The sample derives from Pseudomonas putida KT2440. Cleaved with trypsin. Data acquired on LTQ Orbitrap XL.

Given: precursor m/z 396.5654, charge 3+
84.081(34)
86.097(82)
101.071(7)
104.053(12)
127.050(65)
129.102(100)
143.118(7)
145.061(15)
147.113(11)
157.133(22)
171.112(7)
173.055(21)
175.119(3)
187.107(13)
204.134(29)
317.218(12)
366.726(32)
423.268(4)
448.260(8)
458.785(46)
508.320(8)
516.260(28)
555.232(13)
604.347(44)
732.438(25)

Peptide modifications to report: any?
Nope.

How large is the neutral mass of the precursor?
1186.674 Da, which is the difference m/z − 1.00728 multiplied by 3.

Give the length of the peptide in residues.
Number of residues: 12.

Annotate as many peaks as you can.
  147.11 y1
  204.13 y2
  317.22 y3
  448.26 y4
  604.35 y6
  732.44 y7
  366.73 y7^2
  423.27 y8^2
  458.79 y9^2
  508.32 y10^2
  173.06 b2
  129.10 y1-H2O
  187.11 y2-NH3
  145.06 a2
  143.12 internal-VA-CO
  171.11 internal-VA
  84.08 imm K-NH3
  86.10 imm L/I
  104.05 imm M

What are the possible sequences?
GDVALKGVMLGK
Estimated probability: 0.99